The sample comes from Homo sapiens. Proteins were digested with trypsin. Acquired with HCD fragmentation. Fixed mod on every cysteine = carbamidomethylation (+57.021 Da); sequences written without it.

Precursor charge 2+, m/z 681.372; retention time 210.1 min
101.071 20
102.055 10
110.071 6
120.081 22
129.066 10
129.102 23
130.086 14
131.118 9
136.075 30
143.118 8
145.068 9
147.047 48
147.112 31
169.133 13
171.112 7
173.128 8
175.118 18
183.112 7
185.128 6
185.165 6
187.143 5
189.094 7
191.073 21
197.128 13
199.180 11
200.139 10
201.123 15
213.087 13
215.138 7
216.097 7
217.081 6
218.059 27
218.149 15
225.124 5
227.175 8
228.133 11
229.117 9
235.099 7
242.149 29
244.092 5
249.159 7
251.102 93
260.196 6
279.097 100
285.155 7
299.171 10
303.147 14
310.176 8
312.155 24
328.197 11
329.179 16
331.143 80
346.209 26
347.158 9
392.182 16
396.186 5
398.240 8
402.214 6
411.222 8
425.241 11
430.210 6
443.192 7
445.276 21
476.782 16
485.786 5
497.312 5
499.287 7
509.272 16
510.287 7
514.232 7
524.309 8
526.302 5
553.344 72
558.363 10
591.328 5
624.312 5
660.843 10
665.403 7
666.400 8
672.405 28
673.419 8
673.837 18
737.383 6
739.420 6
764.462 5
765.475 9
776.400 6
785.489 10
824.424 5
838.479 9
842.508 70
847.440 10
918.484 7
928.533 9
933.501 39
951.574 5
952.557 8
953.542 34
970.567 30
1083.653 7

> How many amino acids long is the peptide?
12 amino acid residues.

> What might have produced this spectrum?
1. N[+0.9840]YIQGINLVQAK, probability 99%

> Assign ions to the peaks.
101.071 -> imm. Q; 129.102 -> y_1-H2O; 130.086 -> y_1-NH3; 136.075 -> imm. Y; 147.112 -> y_1; 200.139 -> y_2-H2O; 201.123 -> y_2-NH3; 218.149 -> y_2; 251.102 -> a_2; 279.097 -> b_2; 285.155 -> int(GIN); 299.171 -> int(IQG); 328.197 -> y_3-H2O; 329.179 -> y_3-NH3; 346.209 -> y_3; 392.182 -> b_3; 398.240 -> int(GINL); 445.276 -> y_4; 485.786 -> y_9++; 558.363 -> y_5; 672.405 -> y_6; 785.489 -> y_7; 842.508 -> y_8; 953.542 -> y_9-NH3; 970.567 -> y_9; 1083.653 -> y_10

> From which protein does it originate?
Large ribosomal subunit protein bL12m (MRPL12, P52815), residues 151 to 162.

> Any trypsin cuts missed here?
None.